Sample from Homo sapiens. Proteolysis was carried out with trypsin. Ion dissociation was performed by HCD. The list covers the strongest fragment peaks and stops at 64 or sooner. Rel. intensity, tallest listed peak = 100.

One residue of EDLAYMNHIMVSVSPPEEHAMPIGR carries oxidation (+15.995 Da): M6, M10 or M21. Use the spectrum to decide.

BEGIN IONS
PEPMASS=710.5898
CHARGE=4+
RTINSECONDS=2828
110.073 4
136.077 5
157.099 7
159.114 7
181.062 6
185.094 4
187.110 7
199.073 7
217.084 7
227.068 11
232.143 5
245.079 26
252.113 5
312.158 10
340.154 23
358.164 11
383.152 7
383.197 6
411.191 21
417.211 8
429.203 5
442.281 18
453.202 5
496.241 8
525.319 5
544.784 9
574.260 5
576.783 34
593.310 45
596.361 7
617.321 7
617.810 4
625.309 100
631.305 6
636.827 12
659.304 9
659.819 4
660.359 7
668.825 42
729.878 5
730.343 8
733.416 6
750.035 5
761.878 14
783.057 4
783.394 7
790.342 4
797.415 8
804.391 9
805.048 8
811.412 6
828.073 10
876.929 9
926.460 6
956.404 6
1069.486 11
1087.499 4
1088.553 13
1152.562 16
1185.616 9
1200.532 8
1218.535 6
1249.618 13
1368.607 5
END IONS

When tested against y10(2+) at 576.783, y11(2+) at 625.309 and y12(2+) at 668.825, the placement at M21 holds and the placement at M10 does not. Agreement with y10(2+) at 576.783, y11(2+) at 625.309 and y12(2+) at 668.825 is found for M21 but not for M6. Answer: M21 (EDLAYMNHIMVSVSPPEEHAM[Oxidation]PIGR).

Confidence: near certain
Explained peaks:
110.073  immonium H
136.077  immonium Y
157.099  internal SP-CO
159.114  internal VS-CO
185.094  internal SP
187.110  internal VS
217.084  a2
227.068  b2-H2O
232.143  y2
245.079  b2
252.113  internal NH
340.154  b3-H2O
358.164  b3
383.152  internal MNH
411.191  b4-H2O
417.211  y11(3+)
429.203  b4
442.281  y4
453.202  internal PPEE
496.241  internal MNHI
525.319  y5-CH4SO
544.784  y10-CH4SO(2+)
574.260  b5-H2O
576.783  y10(2+)
593.310  y11-CH4SO(2+)
596.361  y6-CH4SO
625.309  y11(2+)
636.827  y12-CH4SO(2+)
659.304  b11(2+)
659.819  y12-H2O(2+)
660.359  y6
668.825  y12(2+)
729.878  y14-CH4SO(2+)
733.416  y7-CH4SO
750.035  y20(3+)
761.878  y14(2+)
797.415  y7
804.391  y21(3+)
811.412  y15(2+)
828.073  y22(3+)
876.929  y16(2+)
926.460  y8
956.404  b8-H2O
1069.486  b9-H2O
1087.499  b9
1088.553  y10-CH4SO
1152.562  y10
1185.616  y11-CH4SO
1200.532  b10-H2O
1218.535  b10
1249.618  y11